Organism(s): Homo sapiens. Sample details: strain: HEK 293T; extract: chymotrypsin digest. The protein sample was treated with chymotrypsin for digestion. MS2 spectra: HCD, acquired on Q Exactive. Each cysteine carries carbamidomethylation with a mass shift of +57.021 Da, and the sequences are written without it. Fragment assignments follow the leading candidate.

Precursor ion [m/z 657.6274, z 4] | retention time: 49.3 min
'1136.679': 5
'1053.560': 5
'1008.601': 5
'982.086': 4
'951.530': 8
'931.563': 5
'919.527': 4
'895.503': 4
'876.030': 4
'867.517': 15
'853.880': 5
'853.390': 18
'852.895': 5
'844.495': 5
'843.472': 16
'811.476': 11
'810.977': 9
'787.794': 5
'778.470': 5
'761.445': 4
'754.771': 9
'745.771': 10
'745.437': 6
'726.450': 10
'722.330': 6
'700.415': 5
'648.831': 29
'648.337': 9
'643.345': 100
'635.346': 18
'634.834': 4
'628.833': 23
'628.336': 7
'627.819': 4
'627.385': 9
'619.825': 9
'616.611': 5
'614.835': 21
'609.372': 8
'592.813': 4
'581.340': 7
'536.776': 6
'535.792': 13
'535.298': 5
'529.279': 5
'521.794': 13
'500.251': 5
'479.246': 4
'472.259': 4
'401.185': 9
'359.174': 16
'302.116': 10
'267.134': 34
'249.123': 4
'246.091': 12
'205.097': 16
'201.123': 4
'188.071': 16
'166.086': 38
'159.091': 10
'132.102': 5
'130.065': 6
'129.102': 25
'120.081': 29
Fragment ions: 166.086 -> y1; 267.134 -> y2; 120.081 -> F immonium; 867.517 -> b18²⁺; 811.476 -> b17²⁺ 13C; 302.116 -> internal PGM[Oxidation]; 726.450 -> b8; 627.385 -> b7; 754.771 -> b23³⁺; 401.185 -> internal PGM[Oxidation]V; 810.977 -> b17²⁺; 951.530 -> y18²⁺; 609.372 -> b7-H2O; 787.794 -> b24³⁺; 931.563 -> b19²⁺; 500.251 -> internal PGM[Oxidation]VV; 1008.601 -> b21²⁺; 249.123 -> y2-H2O; 761.445 -> b16²⁺; 919.527 -> y18-CH4SO²⁺
Proposed peptide: KIGGIGTVPVGRVETGVLKPGM[Oxidation]VVTF (confidence 0.90)
PTMs: oxidation on M22
Theoretical neutral mass: 2626.4880 Da
Mass error: -2.9 ppm
Share of listed intensity explained: 31%
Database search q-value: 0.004
Precursor neutral mass: 2626.480 Da